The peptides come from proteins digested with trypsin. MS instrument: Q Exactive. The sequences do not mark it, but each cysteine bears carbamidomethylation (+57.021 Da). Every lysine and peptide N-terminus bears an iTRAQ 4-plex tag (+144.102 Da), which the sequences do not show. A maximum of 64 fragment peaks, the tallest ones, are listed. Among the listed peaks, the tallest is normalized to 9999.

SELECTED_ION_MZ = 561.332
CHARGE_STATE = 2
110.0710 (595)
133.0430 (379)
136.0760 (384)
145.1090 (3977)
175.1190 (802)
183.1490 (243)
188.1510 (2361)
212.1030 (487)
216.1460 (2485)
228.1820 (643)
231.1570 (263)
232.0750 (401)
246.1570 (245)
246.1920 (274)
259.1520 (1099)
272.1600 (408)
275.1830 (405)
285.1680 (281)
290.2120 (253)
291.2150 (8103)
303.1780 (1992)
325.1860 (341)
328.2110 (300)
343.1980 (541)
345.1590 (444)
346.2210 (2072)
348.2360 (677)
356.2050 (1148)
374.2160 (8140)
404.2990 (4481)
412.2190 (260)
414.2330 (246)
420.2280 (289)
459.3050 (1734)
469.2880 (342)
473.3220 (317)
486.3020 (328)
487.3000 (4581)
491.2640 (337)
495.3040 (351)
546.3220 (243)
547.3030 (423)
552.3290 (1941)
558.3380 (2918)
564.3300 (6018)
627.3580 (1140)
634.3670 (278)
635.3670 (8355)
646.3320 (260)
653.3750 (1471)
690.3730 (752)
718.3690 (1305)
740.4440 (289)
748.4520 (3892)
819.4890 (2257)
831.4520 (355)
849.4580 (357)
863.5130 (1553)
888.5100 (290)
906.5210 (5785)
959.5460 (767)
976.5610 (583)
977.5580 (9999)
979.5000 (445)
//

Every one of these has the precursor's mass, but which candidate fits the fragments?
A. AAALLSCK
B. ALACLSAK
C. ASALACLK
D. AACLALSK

The answer is ASALACLK, option C. b and y ion matches: 4 for A, 4 for B, 14 for C and 4 for D.

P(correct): 99%
Assignments: imm. C(cam) (133.0430), intact tag (145.1090), a1 (188.1510), b1 (216.1460), internal-AC (232.0750), internal-SAL (272.1600), a2 (275.1830), b2-H2O (285.1680), y1 (291.2150), b2 (303.1780), internal-SALA (343.1980), internal-LAC (345.1590), a3 (346.2210), b3-H2O (356.2050), b3 (374.2160), y2 (404.2990), a4 (459.3050), b4-H2O (469.2880), b4 (487.3000), y3-H2O (546.3220), y3-NH3 (547.3030), precursor-H2O++ (552.3290), b5 (558.3380), y3 (564.3300), y4 (635.3670), a6 (690.3730), b6 (718.3690), y5 (748.4520), y6 (819.4890), b7 (831.4520), y7-H2O (888.5100), y7 (906.5210)